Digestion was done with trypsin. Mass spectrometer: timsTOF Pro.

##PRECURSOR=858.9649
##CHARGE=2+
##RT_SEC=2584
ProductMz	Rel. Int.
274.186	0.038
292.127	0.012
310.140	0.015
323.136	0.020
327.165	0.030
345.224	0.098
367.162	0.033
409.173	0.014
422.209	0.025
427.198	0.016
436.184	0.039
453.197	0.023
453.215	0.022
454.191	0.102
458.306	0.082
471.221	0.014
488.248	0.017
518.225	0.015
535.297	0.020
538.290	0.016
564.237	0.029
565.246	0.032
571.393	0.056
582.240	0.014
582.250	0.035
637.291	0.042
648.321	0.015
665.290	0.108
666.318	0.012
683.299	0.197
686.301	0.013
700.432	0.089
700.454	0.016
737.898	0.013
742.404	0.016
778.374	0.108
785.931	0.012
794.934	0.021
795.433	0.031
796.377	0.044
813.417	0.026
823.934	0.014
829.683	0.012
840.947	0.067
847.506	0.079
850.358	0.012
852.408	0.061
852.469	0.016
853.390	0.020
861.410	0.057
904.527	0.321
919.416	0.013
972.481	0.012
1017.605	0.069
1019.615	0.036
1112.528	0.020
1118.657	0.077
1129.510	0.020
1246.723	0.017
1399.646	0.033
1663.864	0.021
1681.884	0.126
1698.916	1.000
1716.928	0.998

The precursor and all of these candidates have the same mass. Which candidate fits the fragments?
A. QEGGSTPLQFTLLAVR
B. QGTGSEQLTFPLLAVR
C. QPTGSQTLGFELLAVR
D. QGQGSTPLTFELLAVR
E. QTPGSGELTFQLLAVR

Final answer: C, QPTGSQTLGFELLAVR.

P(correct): 0.99
Peak assignments: 274.186: y2, 310.140: b3-17, 327.165: b3, 345.224: y3, 367.162: b4-17, 453.215: b5-18, 454.191: b5-17, 458.306: y4, 471.221: b5, 571.393: y5, 582.250: b6-17, 683.299: b7-17, 700.432: y6, 737.898: y14-17(2+), 785.931: y15-18(2+), 794.934: y15(2+), 795.433: y15(2+) M+1, 796.377: b8-17, 813.417: b8, 847.506: y7, 852.408: b9-18, 853.390: b9-17, 904.527: y8, 1017.605: y9, 1118.657: y10, 1129.510: b11-17, 1246.723: y11, 1716.928: prec